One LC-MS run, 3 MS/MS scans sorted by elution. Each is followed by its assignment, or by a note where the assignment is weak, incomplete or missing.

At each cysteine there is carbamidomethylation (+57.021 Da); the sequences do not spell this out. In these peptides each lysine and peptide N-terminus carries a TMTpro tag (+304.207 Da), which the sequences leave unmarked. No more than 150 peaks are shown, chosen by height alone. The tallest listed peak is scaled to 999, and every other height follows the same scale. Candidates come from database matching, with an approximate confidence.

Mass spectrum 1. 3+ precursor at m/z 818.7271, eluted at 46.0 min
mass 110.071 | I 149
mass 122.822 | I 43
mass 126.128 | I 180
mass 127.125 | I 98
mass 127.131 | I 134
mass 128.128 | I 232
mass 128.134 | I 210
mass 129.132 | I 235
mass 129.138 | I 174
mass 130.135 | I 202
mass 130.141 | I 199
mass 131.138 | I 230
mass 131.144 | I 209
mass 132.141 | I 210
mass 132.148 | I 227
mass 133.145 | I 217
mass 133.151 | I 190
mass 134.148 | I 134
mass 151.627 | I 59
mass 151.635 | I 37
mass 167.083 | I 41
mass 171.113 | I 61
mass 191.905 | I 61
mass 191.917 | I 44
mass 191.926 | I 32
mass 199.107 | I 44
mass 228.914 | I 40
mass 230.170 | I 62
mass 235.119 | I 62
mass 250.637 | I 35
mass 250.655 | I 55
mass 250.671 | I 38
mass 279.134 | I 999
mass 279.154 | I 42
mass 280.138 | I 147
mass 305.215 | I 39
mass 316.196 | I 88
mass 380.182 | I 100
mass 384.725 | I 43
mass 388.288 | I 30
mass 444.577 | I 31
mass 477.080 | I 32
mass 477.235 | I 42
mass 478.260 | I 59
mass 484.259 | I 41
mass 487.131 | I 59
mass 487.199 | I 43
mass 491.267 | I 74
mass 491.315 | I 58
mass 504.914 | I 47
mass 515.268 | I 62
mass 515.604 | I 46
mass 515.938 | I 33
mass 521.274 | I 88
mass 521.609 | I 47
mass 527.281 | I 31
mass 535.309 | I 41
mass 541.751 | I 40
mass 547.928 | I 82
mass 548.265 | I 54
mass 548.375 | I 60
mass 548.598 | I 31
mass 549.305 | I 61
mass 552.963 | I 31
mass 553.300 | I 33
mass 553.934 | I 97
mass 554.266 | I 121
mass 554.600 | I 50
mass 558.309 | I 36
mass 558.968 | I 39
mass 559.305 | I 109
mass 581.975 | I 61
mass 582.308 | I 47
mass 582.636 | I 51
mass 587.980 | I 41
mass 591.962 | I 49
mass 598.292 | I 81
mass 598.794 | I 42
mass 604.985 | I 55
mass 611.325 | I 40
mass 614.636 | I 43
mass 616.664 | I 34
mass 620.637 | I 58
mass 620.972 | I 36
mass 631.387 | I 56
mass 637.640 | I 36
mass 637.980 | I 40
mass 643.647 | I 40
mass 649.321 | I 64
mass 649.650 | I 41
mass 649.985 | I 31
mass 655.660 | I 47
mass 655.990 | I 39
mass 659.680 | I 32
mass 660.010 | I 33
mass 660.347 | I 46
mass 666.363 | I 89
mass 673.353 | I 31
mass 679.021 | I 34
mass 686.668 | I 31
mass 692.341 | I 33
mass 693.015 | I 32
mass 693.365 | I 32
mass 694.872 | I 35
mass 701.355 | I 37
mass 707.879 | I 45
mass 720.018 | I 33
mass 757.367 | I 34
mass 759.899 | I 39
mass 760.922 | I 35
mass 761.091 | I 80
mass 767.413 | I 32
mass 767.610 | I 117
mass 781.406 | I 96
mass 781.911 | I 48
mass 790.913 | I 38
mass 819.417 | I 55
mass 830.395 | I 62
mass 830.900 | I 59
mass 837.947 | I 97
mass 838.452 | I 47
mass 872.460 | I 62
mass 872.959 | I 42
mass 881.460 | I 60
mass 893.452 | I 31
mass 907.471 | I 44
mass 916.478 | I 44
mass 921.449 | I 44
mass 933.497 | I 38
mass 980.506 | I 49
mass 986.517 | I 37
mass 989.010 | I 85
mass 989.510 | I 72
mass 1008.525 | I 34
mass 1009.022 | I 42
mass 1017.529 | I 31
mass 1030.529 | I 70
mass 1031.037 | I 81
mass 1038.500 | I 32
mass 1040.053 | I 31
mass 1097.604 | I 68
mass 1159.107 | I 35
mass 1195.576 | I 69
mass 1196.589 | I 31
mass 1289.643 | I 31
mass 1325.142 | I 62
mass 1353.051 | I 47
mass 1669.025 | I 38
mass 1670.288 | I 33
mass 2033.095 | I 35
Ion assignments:
279.134  y2
380.182  y3
477.235  b5 2+
541.751  b6 2+
1195.576  b7
598.292  b7 2+
830.395  b11 2+
631.387  b3-H3PO4
316.196  b3-H3PO4 2+
384.725  b4-H3PO4 2+
1097.604  b7-H3PO4
549.305  b7-H3PO4 2+
666.363  b9-H3PO4 2+
757.367  b10-NH3 2+
781.406  b11-H3PO4 2+
837.947  b12-H3PO4 2+
881.460  b13-H3PO4 2+
921.449  b13-H2O 2+
989.010  b15-H3PO4 2+
110.071  imm(H)
305.215  whole tag
126.128  reporter
127.125  reporter
127.131  reporter
128.128  reporter
128.134  reporter
129.132  reporter
129.138  reporter
130.135  reporter
130.141  reporter
131.138  reporter
131.144  reporter
132.141  reporter
132.148  reporter
133.145  reporter
133.151  reporter
134.148  reporter
280.138  y2 isotope
598.794  b7 2+ isotope
781.911  b11-H3PO4 2+ isotope
830.900  b11 2+ isotope
838.452  b12-H3PO4 2+ isotope
989.510  b15-H3PO4 2+ isotope
1196.589  b7 isotope
Sequence: RTS(ph)HSELPHTELSSQTPY
Reliability: 75%
Alternative assignments: RT(ph)SHSELPHTELSSQTPY (confidence 25%)
The site of the modification is ambiguous.

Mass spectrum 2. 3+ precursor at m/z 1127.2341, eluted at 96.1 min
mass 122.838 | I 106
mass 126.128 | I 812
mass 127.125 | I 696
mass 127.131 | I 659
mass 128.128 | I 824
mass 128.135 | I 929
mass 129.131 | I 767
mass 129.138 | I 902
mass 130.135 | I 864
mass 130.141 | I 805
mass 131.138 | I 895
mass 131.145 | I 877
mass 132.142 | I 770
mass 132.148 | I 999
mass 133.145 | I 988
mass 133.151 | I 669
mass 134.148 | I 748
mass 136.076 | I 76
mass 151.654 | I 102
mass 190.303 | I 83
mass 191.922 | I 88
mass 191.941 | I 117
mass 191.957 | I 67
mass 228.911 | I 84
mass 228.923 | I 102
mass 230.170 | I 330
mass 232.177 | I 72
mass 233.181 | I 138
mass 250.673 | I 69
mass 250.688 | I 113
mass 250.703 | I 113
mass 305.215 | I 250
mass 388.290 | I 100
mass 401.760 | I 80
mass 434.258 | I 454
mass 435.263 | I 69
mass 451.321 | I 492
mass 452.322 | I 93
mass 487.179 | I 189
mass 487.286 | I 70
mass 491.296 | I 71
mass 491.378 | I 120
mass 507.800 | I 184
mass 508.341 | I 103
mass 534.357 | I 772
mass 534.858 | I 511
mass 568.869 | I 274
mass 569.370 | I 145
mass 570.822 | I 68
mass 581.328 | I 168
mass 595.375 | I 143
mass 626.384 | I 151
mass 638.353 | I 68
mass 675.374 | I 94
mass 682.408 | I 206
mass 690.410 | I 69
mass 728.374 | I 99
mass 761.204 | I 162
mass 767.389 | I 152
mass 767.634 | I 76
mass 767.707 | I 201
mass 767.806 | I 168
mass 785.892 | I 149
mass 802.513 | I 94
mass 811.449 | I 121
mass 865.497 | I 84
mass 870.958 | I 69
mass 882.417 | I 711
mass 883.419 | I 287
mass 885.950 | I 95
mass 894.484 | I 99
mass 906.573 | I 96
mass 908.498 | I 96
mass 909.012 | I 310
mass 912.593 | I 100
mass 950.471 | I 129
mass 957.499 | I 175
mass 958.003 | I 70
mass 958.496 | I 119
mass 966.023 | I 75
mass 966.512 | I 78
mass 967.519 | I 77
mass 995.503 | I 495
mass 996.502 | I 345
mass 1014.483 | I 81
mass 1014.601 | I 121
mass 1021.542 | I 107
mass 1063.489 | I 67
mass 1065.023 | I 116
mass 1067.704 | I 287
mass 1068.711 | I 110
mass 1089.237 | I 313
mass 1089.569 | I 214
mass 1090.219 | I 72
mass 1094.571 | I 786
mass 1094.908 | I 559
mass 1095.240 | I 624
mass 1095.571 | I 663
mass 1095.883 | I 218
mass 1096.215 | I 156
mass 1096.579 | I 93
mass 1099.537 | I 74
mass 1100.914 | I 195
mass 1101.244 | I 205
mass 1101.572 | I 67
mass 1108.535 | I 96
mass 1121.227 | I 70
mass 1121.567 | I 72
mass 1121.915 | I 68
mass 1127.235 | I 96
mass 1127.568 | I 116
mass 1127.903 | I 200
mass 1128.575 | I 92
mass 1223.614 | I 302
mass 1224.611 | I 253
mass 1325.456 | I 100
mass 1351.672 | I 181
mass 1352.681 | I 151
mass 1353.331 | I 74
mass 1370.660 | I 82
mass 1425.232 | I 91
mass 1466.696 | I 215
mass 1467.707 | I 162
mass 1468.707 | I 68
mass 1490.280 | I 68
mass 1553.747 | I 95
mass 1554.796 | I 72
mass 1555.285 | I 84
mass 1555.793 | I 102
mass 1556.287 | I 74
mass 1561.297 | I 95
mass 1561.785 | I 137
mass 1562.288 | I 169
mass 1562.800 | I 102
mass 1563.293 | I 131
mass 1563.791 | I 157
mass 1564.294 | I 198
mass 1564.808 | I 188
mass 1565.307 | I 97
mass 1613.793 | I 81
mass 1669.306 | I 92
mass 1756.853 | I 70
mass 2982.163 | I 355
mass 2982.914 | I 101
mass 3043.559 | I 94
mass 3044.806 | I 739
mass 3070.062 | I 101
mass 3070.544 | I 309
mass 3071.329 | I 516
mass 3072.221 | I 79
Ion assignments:
451.321  y1
1067.704  y4
534.357  y4 2+
675.374  y6 2+
957.499  y11 2+
434.258  b1
581.328  b2
638.353  b3
767.389  b4
882.417  b5
995.503  b6
1094.571  b7
1223.614  b8
1351.672  b9
1466.696  b10
568.869  y5-H3PO4 2+
626.384  y6-H3PO4 2+
690.410  y7-H3PO4 2+
966.023  y12-H3PO4 2+
1121.227  precursor-H2O 3+
1127.235  precursor 3+
136.076  imm(Y)
305.215  whole tag
126.128  reporter
127.125  reporter
127.131  reporter
128.128  reporter
128.135  reporter
129.131  reporter
129.138  reporter
130.135  reporter
130.141  reporter
131.138  reporter
131.145  reporter
132.142  reporter
132.148  reporter
133.145  reporter
133.151  reporter
134.148  reporter
435.263  b1 isotope
452.322  y1 isotope
534.858  y4 2+ isotope
569.370  y5-H3PO4 2+ isotope
883.419  b5 isotope
958.003  y11 2+ isotope
996.502  b6 isotope
1068.711  y4 isotope
1095.571  b7 isotope
1096.579  b7 2nd isotope
1121.567  precursor-H2O 3+ isotope
1127.568  precursor 3+ isotope
1127.903  precursor 3+ 2nd isotope
1224.611  b8 isotope
1352.681  b9 isotope
1467.707  b10 isotope
1468.707  b10 2nd isotope
Sequence: EFGEDLVEQN(deam)SSYVQDS(ph)PSKK
Reliability: 90%
Bonds covered: 13 of 20 | Protein's organism: Mus musculus

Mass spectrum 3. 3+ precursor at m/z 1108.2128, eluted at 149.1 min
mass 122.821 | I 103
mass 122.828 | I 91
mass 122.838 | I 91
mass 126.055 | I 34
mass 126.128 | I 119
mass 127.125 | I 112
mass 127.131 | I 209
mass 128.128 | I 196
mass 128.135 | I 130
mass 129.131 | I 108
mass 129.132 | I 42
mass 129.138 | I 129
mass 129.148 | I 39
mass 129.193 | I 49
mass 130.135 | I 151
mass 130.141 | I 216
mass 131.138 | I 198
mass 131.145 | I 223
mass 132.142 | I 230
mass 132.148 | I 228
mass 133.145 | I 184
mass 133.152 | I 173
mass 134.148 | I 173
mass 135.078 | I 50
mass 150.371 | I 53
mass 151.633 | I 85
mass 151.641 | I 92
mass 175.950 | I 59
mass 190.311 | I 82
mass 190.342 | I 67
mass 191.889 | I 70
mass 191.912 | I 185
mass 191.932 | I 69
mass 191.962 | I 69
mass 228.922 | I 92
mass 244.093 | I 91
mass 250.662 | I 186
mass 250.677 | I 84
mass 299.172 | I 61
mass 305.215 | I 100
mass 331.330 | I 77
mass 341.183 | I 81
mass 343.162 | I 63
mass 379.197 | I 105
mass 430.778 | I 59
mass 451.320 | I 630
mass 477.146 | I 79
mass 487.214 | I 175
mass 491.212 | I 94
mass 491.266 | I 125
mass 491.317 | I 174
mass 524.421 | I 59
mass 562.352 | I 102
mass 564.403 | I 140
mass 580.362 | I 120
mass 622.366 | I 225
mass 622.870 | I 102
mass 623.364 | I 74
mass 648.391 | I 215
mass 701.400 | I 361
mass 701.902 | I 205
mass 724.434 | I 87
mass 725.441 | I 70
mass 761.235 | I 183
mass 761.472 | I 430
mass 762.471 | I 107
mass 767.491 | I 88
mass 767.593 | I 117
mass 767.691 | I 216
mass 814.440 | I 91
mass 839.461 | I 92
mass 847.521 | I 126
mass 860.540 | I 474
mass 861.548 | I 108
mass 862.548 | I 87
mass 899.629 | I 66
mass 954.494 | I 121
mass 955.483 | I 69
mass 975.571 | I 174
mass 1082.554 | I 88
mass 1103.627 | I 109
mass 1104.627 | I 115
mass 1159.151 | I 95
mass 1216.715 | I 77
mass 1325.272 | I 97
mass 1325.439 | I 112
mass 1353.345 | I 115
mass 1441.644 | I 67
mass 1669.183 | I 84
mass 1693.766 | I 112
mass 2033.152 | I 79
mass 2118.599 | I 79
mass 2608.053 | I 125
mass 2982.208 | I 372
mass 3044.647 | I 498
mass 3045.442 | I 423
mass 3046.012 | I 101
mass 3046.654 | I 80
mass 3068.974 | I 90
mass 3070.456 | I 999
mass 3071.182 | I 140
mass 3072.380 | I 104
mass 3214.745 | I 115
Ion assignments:
451.320  y1
564.403  y2
724.434  y3
839.461  y4
954.494  y5
1082.554  y6
1441.644  y9
648.391  b3
761.472  b4
860.540  b5
975.571  b6
1103.627  b7
1216.715  b8
299.172  int. LNA
343.162  int. VN(deam)Q
305.215  whole tag
126.128  reporter
127.125  reporter
127.131  reporter
128.128  reporter
128.135  reporter
129.131  reporter
129.132  reporter
129.138  reporter
130.135  reporter
130.141  reporter
131.138  reporter
131.145  reporter
132.142  reporter
132.148  reporter
133.145  reporter
133.152  reporter
134.148  reporter
725.441  y3 isotope
762.471  b4 isotope
861.548  b5 isotope
862.548  b5 2nd isotope
1104.627  b7 isotope
Sequence: ITEIVN(deam)QLNALS(ph)SLDEDQDDCIK
Reliability: 90%
Bonds covered: 13 of 22 | Protein's organism: Mus musculus

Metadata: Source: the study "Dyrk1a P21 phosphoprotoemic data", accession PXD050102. Sample from Mus musculus. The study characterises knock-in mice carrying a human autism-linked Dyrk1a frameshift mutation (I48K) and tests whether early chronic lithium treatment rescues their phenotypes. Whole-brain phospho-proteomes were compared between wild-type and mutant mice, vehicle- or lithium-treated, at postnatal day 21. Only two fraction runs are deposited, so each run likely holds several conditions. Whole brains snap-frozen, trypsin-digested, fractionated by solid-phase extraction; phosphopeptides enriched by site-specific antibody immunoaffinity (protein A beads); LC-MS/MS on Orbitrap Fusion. Sample conditions: material: whole brain; time: postnatal day 21; extract: phosphopeptide immunoaffinity enrichment. Cleaved with trypsin. Spectra were acquired by HCD fragmentation; the instrument was Orbitrap Fusion.